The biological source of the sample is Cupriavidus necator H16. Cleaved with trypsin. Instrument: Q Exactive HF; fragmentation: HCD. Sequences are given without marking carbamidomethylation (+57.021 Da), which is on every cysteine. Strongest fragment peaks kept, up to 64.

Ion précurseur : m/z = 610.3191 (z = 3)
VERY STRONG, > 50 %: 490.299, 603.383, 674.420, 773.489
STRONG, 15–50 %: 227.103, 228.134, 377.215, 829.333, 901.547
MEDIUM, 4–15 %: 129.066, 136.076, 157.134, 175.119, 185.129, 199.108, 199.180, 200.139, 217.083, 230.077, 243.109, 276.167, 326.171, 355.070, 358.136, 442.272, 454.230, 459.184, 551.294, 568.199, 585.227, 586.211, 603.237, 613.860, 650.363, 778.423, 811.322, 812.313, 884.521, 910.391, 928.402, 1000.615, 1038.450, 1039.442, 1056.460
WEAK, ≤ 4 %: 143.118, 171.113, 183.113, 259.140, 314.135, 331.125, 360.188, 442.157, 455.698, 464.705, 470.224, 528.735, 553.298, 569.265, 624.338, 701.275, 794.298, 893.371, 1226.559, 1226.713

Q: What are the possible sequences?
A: GANDTGSPEVQVALLTTR - very strong

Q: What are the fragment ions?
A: b2 = 129.066, VA-CO internal = 143.118, AL-CO internal = 157.134, VA internal = 171.113, y1 = 175.119, AL internal = 185.129, PE-CO internal = 199.108, VQ-CO internal = 200.139, DT internal = 217.083, PE internal = 227.103, VQ internal = 228.134, ND internal = 230.077, b3 = 243.109, y2-NH3 = 259.140, y2 = 276.167, SPE internal = 314.135, PEV internal = 326.171, NDT internal = 331.125, b4 = 358.136, y3-NH3 = 360.188, y3 = 377.215, b5-NH3 = 442.157, y8-H2O^2+ = 442.272, PEVQ internal = 454.230, b5 = 459.184, y4 = 490.299, PEVQV internal = 553.298, b7-H2O = 585.227, b7-NH3 = 586.211, b7 = 603.237, y5 = 603.383, y11^2+ = 613.860, PEVQVA internal = 624.338, y6 = 674.420, y7 = 773.489, b9-H2O = 811.322, b9-NH3 = 812.313, b9 = 829.333, y8-NH3 = 884.521, y8 = 901.547, b10-H2O = 910.391, b10 = 928.402, y9 = 1000.615, b11-H2O = 1038.450, b11-NH3 = 1039.442, b11 = 1056.460, b13 = 1226.559, y11 = 1226.713

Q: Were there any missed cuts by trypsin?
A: No.

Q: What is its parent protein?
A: Small ribosomal subunit protein uS15 (rpsO, Q0KCT5), residues 18 to 35.

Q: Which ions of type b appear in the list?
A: b2, b3, b4, b5, b7, b9, b10, b11 and b13.